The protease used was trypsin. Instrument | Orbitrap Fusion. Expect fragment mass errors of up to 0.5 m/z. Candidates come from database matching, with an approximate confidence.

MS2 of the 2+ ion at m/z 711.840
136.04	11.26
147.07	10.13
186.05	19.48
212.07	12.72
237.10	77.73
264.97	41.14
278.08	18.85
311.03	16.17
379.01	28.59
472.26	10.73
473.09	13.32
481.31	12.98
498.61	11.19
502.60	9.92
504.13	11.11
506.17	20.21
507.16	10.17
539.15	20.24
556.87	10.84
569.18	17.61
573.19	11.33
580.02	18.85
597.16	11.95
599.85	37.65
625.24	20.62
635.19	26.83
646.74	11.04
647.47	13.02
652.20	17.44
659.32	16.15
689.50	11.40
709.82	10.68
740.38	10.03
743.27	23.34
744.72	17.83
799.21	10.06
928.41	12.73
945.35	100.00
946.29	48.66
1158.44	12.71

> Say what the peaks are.
* 147.07 = y1
* 506.17 = y4
* 635.19 = y5
* 945.35 = y8
* 473.09 = y8 2+
* 1158.44 = y10
* 264.97 = b2
* 379.01 = b3
* 928.41 = y8-NH3
* 237.10 = a2
* 136.04 = Y immonium
* 946.29 = y8 isotope

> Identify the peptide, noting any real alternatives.
TYNVPNVEETEK (very strong)

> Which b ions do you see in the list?
b2 and b3.